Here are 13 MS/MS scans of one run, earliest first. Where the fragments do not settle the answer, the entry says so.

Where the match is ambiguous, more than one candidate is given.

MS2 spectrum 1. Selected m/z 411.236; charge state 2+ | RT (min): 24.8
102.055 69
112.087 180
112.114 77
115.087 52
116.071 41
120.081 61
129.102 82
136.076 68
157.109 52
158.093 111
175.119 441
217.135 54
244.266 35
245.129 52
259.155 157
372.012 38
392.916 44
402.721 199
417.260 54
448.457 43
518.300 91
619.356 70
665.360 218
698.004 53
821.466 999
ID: unidentified

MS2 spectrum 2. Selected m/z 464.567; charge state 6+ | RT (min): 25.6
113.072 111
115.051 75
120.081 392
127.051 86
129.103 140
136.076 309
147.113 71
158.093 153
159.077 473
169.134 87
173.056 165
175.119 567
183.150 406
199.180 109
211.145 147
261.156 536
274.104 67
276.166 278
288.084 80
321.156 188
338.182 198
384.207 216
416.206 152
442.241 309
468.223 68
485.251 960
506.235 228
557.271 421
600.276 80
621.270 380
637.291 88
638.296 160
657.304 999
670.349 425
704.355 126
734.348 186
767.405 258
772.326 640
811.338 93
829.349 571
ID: no reliable match

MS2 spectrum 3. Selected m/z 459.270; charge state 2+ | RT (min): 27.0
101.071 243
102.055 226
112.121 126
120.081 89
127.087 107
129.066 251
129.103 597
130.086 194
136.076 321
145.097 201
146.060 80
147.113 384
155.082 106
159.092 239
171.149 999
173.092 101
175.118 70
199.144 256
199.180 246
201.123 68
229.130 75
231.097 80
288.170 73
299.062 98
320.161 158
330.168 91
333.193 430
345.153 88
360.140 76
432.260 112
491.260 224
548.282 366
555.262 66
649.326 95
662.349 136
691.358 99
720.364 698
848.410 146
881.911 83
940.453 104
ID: no peptide assigned

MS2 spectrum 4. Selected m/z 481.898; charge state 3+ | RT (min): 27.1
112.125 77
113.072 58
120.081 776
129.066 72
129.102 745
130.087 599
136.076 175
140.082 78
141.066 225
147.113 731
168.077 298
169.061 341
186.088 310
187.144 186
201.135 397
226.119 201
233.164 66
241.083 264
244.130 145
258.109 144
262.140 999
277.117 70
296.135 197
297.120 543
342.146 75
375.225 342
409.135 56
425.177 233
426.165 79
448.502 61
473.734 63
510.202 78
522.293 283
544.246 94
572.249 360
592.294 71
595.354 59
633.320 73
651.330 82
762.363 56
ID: no reliable match

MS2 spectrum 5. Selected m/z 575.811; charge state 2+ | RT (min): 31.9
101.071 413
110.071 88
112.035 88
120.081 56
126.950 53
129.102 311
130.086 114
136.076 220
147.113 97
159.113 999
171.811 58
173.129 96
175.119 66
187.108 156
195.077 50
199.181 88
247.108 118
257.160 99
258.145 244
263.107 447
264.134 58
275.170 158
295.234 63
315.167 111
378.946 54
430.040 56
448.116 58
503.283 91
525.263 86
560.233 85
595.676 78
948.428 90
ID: SVQYVADIQK
Estimated confidence: 85%
Calculated mass: 1149.6030 Da
Intensity explained: 62%
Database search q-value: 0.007
Peaks accounted for: [(101.071, "imm(Q)"), (129.102, "y1-H2O"), (130.086, "y1-NH3"), (136.076, "imm(Y)"), (147.113, "y1"), (159.113, "a2"), (187.108, "b2"), (257.160, "y2-H2O"), (258.145, "y2-NH3"), (275.170, "y2"), (315.167, "b3"), (503.283, "y4")]

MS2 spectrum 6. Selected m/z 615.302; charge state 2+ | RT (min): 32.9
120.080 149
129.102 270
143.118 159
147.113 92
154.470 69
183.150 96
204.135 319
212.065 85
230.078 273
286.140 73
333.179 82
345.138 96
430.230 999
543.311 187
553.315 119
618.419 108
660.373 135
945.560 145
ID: DNSEQILPEGK
Estimated confidence: 90%
Calculated mass: 1228.5935 Da
Intensity explained: 70%
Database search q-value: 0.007
Peaks accounted for: [(129.102, "y1-H2O"), (147.113, "y1"), (204.135, "y2"), (212.065, "b2-H2O"), (230.078, "b2"), (333.179, "y3"), (345.138, "int(SEQ)"), (430.230, "y4"), (543.311, "y5")]

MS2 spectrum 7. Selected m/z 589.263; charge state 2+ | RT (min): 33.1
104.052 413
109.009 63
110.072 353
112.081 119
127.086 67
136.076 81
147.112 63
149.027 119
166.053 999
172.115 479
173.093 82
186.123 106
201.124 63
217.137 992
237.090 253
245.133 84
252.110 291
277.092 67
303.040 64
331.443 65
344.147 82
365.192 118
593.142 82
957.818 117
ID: no confident match

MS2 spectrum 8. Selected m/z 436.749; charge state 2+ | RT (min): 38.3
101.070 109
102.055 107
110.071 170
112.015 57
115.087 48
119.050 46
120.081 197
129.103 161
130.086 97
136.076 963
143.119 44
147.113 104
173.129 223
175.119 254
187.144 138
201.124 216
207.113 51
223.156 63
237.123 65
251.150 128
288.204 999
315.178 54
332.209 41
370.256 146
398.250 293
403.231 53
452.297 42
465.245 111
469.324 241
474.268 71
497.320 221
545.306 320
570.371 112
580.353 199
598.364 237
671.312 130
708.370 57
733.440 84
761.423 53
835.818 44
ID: none found

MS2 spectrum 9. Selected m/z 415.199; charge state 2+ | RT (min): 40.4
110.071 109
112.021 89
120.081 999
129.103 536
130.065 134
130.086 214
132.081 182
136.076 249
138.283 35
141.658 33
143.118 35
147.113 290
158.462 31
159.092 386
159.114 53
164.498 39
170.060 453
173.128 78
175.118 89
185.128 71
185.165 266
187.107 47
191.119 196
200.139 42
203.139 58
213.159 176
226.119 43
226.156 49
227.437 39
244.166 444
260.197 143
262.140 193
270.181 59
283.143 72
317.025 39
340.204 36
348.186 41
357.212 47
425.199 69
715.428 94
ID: unknown

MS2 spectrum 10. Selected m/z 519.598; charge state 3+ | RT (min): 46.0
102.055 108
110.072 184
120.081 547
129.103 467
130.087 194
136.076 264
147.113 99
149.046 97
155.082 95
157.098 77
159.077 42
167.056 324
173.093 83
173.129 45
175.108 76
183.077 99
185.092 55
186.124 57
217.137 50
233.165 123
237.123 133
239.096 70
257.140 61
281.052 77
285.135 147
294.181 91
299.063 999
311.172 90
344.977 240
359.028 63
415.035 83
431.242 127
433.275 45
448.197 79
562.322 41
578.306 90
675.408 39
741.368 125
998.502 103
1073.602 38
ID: EAGVTTGSLYFHFK
Estimated confidence: 90%
Calculated mass: 1555.7671 Da
Intensity explained: 46%
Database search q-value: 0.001
Peaks accounted for: [(102.055, "a1"), (110.072, "imm(H)"), (120.081, "imm(F)"), (129.103, "y1-H2O"), (130.087, "y1-NH3"), (136.076, "imm(Y)"), (147.113, "y1"), (173.093, "a2"), (183.077, "b2-H2O"), (294.181, "y2"), (431.242, "y3"), (448.197, "int(YFH)"), (578.306, "y4"), (741.368, "y5"), (998.502, "y8")]

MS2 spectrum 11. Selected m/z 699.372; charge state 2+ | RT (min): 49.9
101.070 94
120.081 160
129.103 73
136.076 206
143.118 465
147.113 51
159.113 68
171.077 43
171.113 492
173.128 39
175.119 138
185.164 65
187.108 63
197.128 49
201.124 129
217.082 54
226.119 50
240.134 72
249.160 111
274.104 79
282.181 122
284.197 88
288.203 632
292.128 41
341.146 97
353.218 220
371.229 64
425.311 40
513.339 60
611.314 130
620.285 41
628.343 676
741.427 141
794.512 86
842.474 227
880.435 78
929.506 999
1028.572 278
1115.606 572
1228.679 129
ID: LYQIFLEQSEK
Estimated confidence: 50%
Peaks accounted for: [(101.070, "imm(Q)"), (120.081, "imm(F)"), (129.103, "y1-H2O"), (136.076, "imm(Y)"), (147.113, "y1"), (249.160, "a2"), (620.285, "y5"), (880.435, "y7")]
Looks chimeric with: AVLSVSTLPQDLR (2+), giving b2 171.113, y1 175.119, b3 284.197, y2 288.203, b4 371.229, y5 628.343, y6 741.427, y7 842.474, y8 929.506, y9 1028.572, y10 1115.606

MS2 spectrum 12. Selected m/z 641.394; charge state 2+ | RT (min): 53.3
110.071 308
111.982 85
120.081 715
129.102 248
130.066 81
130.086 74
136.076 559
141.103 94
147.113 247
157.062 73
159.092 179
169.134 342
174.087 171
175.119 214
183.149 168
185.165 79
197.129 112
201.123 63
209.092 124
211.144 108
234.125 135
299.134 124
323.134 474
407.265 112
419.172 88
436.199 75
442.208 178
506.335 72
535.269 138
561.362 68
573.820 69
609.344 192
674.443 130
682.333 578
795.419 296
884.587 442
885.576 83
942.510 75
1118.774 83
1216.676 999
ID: NSPVPIITVITK
Estimated confidence: 90%
Calculated mass: 1280.7704 Da
Intensity explained: 18%
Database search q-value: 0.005
Peaks accounted for: [(129.102, "y1-H2O"), (130.086, "y1-NH3"), (147.113, "y1"), (174.087, "a2"), (299.134, "b3"), (561.362, "y5"), (674.443, "y6"), (884.587, "y8")]
Looks chimeric with: EPNFLFVC(+57.02)TR (2+), giving y1 175.119, y3 436.199, y4 535.269, y5 682.333, y6 795.419

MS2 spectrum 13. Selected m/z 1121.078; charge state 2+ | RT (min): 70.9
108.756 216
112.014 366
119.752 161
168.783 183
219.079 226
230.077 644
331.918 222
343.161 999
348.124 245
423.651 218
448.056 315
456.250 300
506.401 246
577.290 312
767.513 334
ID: DNILYVESFNGVSLINSATGK
Estimated confidence: 60%
Peaks accounted for: [(230.077, "b2"), (343.161, "b3"), (456.250, "b4"), (577.290, "y6")]

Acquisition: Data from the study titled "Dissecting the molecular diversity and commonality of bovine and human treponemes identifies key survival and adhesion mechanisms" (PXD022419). Sample conditions: organism: Treponema pedis; material: cell pellet. Digestion protease: trypsin. Which instrument? Q Exactive.